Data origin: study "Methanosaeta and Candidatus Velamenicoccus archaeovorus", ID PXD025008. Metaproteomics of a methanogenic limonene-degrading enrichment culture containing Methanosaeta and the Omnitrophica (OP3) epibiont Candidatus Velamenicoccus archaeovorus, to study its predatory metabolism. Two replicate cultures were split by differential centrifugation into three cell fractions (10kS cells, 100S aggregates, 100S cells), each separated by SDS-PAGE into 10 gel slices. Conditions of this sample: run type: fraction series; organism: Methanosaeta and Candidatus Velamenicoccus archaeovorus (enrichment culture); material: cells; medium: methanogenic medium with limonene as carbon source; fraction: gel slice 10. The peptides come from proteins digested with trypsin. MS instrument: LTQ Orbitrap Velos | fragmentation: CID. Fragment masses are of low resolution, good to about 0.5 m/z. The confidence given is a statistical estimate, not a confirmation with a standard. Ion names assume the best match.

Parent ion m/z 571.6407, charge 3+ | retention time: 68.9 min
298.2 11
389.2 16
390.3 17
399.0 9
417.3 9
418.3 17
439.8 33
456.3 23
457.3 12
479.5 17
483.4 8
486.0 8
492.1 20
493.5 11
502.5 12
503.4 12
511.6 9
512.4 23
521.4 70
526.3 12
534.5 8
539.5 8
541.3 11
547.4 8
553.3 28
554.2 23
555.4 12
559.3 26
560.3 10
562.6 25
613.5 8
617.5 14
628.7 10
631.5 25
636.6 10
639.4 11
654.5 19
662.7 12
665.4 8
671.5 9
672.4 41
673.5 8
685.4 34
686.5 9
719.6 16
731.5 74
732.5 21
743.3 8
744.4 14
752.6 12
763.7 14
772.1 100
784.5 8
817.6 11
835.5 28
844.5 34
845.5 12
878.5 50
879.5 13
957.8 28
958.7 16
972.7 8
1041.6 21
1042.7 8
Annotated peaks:
389.2	y3 +IEK
502.5	y4 +I
617.5	y5 +D
731.5	y6 +N
878.5	y7 +F
439.8	y7^2
1041.6	y8 +Y
521.4	y8^2
772.1	y13^2
559.3	b6
672.4	b7 +L
835.5	b8 +Y
492.1	b9^2 +F
541.3	b6-H2O
719.6	b13^2 or y12-H2O^2
560.3	b6 iso1
673.5	b7 iso1
732.5	y6 iso1
879.5	y7 iso1
1042.7	y8 iso1
Call: AVSSTLLYFNDIIEK - high
Theoretical neutral mass: 1711.9033 Da
Precursor mass error: -1.7 ppm
Share of listed intensity explained: 48%
Observed mass: 1711.900 Da